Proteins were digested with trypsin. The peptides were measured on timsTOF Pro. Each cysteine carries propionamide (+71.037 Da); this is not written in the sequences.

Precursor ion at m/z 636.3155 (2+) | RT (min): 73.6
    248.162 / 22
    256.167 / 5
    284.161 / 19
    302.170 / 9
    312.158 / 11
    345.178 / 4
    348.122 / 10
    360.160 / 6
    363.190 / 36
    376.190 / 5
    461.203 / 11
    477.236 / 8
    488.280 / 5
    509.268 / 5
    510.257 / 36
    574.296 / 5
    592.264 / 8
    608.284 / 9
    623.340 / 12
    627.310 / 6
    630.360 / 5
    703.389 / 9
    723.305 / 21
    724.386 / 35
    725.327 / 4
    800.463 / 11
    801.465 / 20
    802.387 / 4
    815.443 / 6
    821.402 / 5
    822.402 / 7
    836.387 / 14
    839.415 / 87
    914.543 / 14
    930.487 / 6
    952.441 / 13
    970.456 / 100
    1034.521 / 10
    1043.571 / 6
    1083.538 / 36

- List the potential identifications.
  STLMDTLFN[Deamidated]TK [firm]

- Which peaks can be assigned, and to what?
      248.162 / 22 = y2
    256.167 / 5 = unknown
    284.161 / 19 = b3-H2O
    302.170 / 9 = b3
    312.158 / 11 = unknown
    345.178 / 4 = y3-H2O
    348.122 / 10 = int(MDT)
    360.160 / 6 = int(LMD)
    363.190 / 36 = y3
    376.190 / 5 = int(LFN[Deamidated])
    461.203 / 11 = int(TLMD)
    477.236 / 8 = int(DTLF)
    488.280 / 5 = unknown
    509.268 / 5 = unknown
    510.257 / 36 = y4
    574.296 / 5 = unknown
    592.264 / 8 = unknown
    608.284 / 9 = unknown
    623.340 / 12 = y5
    627.310 / 6 = parent-H2O++
    630.360 / 5 = unknown
    703.389 / 9 = unknown
    723.305 / 21 = unknown
    724.386 / 35 = y6
    725.327 / 4 = unknown
    800.463 / 11 = unknown
    801.465 / 20 = unknown
    802.387 / 4 = unknown
    815.443 / 6 = unknown
    821.402 / 5 = y7-H2O
    822.402 / 7 = unknown
    836.387 / 14 = unknown
    839.415 / 87 = y7
    914.543 / 14 = unknown
    930.487 / 6 = unknown
    952.441 / 13 = y8-H2O
    970.456 / 100 = y8
    1034.521 / 10 = unknown
    1043.571 / 6 = unknown
    1083.538 / 36 = y9

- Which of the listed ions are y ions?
  y2, y3, y4, y5, y6, y7, y8 and y9.